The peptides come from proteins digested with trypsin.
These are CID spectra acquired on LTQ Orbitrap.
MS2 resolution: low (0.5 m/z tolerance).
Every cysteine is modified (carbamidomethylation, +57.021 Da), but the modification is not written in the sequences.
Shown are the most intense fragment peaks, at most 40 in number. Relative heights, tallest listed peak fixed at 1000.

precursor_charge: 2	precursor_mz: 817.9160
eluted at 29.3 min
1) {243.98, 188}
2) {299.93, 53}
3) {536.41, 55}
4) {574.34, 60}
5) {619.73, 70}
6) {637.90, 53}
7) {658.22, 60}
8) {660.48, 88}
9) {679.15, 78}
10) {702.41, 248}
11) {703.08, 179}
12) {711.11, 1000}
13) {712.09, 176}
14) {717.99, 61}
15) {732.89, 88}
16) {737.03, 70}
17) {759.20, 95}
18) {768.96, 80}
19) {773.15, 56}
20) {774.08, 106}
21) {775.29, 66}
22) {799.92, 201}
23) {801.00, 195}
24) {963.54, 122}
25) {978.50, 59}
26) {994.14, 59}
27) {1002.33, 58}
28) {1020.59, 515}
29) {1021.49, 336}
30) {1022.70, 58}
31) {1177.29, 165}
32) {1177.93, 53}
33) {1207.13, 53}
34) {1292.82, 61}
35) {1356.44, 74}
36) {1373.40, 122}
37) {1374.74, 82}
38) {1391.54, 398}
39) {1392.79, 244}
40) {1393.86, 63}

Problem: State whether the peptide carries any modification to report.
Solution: Nope.

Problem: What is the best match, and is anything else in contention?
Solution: VDTNGKGGFTWEVPK
Match confidence: 99%

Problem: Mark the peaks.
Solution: 243.98 [y2] | 658.22 [y5] | 660.48 [y12^2] | 711.11 [y13^2 or b8-H2O] | 759.20 [y6] | 963.54 [y8] | 1002.33 [y9-H2O] | 1020.59 [y9] | 1021.49 [y9 13C] | 1373.40 [b13-H2O] | 1391.54 [b13]

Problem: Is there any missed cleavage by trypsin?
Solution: Missed cleavages: 1; C-terminal to K6.

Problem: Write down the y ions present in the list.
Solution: y2, y5, y6, y8, y9 and y12.